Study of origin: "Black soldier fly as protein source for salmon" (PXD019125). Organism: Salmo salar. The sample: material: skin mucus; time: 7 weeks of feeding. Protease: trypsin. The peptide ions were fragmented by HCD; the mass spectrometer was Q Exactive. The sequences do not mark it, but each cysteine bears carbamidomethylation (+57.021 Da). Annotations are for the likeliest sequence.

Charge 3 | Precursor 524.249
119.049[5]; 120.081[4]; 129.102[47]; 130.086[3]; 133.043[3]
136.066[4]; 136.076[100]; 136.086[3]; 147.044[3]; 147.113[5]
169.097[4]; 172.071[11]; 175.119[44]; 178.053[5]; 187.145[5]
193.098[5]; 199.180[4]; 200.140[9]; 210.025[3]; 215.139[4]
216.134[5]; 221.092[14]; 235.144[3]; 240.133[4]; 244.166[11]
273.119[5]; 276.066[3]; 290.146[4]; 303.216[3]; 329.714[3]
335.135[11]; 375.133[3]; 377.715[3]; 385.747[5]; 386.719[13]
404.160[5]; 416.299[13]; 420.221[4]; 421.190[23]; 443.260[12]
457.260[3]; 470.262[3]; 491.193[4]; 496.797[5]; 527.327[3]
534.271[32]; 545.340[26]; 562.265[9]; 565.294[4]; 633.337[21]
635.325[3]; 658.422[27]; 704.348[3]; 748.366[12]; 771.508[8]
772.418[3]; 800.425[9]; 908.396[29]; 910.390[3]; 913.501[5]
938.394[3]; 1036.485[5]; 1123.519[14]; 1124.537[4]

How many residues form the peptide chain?
Number of residues: 13.

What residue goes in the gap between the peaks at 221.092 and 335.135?
Peak-to-peak difference 114.043; matches asparagine (N), residue mass 114.043.

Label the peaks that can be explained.
175.119  y1+ +R
290.146  y2+ +D
421.190  y3+ +M
534.271  y4+ +I
633.337  y5+ +V
748.366  y6+ +D
908.396  y7+ +C
1036.485  y8+ +K
1123.519  y9+ +S
562.265  y9++
221.092  b2+ +YG
335.135  b3+ +N
938.394  b8+
273.119  y2-NH3+
404.160  y3-NH3+
193.098  a2+
172.071  int. GN
216.134  int. SK
276.066  int. CD
375.133  int. CDV
443.260  int. NISK
491.193  int. SKCD
133.043  imm. C(cam)
136.076  imm. Y

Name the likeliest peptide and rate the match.
YGNISKCDVIMDR
How sure: very high, 99%

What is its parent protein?
Hyperosmotic glycine rich protein (LOC100136385, Q7ZYV6), residues 28 to 40; the same sequence is also encoded elsewhere (other genes: 2).

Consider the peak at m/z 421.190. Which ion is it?
m/z 421.190 is y3+: the last 3 residues (MDR), charge 1+.

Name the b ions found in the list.
b2, b3 and b8.

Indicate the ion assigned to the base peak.
Peak at m/z 136.076, assigned imm. Y: the immonium ion of tyrosine.